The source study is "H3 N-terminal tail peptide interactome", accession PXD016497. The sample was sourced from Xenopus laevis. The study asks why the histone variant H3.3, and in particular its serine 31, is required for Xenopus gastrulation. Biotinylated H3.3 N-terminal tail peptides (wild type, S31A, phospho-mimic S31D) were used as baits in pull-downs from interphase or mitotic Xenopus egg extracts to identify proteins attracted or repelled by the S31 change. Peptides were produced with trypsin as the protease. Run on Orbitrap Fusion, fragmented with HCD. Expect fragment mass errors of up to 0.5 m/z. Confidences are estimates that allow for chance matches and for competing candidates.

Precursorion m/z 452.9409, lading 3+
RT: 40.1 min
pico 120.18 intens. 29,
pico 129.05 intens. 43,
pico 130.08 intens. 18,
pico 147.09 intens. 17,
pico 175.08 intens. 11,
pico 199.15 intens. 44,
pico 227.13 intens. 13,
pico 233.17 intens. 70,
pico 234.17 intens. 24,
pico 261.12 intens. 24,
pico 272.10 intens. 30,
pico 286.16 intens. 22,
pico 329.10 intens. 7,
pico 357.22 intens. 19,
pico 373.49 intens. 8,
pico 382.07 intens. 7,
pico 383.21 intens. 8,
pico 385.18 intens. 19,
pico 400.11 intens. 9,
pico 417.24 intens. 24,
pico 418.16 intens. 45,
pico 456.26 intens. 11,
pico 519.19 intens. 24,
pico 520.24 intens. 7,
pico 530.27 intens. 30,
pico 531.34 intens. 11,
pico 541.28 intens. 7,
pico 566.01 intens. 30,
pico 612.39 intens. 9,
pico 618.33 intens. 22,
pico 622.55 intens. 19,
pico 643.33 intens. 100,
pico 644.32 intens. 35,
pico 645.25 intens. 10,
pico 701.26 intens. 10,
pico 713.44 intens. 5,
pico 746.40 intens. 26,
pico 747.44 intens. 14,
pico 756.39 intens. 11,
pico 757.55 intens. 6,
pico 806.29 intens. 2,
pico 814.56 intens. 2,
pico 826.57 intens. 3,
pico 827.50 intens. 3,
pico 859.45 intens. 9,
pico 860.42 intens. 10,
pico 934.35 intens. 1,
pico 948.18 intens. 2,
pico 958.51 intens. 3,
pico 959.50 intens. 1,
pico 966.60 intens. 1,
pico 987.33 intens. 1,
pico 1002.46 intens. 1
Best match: ILGDVIKVTPSSK - 99%
Theoretical neutral mass: 1355.8024 Da; Mass error: -1.1 ppm; Share of listed intensity explained: 36%; Bond coverage: 9 of 12; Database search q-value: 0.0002; Residues the ladder does not order: G3-D4, P10-S12
Fragment annotation: 418.16 = y4, 199.15 = a2, 129.05 = y1-H2O, 566.01 = y11 2+, 746.40 = y7, 519.19 = y5, 618.33 = y6, 622.55 = y12 2+, 147.09 = y1, 747.44 = y7 iso1, 227.13 = b2, 400.11 = y4-H2O, 859.45 = y8, 520.24 = y5 iso1, 958.51 = y9, 959.50 = y9 iso1